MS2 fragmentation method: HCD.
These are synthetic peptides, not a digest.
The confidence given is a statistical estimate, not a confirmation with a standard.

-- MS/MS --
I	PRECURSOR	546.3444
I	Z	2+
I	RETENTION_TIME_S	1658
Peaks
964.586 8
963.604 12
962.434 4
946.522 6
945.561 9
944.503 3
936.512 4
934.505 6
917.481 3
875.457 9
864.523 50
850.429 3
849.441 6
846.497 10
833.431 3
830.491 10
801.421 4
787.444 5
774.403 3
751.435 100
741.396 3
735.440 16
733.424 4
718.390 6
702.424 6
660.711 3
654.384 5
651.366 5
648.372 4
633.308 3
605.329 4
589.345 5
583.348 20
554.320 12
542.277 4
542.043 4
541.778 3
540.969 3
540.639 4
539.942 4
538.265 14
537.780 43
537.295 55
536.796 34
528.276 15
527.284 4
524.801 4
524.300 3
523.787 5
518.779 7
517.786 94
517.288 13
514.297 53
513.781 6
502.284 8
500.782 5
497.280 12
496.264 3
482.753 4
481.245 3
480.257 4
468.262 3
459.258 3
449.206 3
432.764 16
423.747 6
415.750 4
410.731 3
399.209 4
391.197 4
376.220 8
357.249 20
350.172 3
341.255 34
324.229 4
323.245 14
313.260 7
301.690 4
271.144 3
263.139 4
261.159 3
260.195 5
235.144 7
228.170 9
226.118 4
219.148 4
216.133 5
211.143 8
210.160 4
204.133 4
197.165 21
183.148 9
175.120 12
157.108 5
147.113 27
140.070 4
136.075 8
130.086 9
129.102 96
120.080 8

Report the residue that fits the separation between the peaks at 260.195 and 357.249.
It works out to 97.054, which fits proline (P) (residue mass 97.053).

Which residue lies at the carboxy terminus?
Lysine, written K.

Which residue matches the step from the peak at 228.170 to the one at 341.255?
Here the gap is 113.085, a match for leucine or isoleucine (L/I) with its residue mass of 113.084.

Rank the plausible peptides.
KVLPAPEPLK
Est. probability: 99%

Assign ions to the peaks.
| m/z | ion |
|---|---|
| 751.435 | y7 |
| 129.102 | y1-H2O |
| 864.523 | y8 |
| 341.255 | b3 |
| 147.113 | y1 |
| 583.348 | y5 |
| 357.249 | y3 |
| 735.440 | b7 |
| 432.764 | y8^2 |
| 323.245 | b3-H2O |
| 846.497 | y8-H2O |
| 228.170 | b2 |
| 945.561 | b9 |
| 130.086 | y1-NH3 |
| 211.143 | b2-NH3 |
| 376.220 | y7^2 |
| 313.260 | a3 |
| 260.195 | y2 |
| 654.384 | y6 |
| 733.424 | y7-H2O |
| 210.160 | b2-H2O |
| 324.229 | b3-NH3 |
| 605.329 | internal PAPEPL |